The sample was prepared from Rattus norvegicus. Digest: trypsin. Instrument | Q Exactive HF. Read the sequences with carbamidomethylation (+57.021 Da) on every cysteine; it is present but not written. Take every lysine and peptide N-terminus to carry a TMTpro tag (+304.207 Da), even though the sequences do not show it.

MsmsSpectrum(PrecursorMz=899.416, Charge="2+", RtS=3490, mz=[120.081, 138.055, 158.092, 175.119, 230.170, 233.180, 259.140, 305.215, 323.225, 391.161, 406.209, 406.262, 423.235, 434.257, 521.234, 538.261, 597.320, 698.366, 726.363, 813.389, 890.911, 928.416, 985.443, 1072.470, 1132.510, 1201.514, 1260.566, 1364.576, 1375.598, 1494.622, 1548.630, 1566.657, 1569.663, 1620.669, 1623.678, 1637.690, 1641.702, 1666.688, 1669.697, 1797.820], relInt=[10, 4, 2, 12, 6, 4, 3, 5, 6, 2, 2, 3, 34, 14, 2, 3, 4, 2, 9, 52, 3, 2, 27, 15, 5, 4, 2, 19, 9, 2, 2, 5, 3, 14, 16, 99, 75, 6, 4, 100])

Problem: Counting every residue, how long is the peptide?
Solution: Length: 12 residues.

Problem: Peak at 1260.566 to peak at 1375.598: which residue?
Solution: The gap comes to 115.032. The residue that fits is aspartate (D), residue mass 115.027.

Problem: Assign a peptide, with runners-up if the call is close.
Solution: EYESGDFQDFTR
Reliability: firm, 99%

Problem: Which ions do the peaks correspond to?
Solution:
1797.820 → precursor
813.389 → b4
423.235 → y3
985.443 → b6
1364.576 → y11
1072.470 → y9
434.257 → b1
175.119 → y1
120.081 → Imm-F
726.363 → b3
1375.598 → b9
1132.510 → b7
305.215 → whole tag
597.320 → b2
1201.514 → y10
259.140 → y2-NH3
406.262 → a1
538.261 → y4
890.911 → precursor-NH3^2
521.234 → y4-NH3
158.092 → y1-NH3
391.161 → internal DFQ
1260.566 → b8
406.209 → y3-NH3
698.366 → a3
928.416 → y7

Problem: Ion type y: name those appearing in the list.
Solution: y1, y3, y4, y7, y9, y10 and y11.

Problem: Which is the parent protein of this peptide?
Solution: Synergin gamma (Synrg, Q9JKC9), residues 994 to 1005.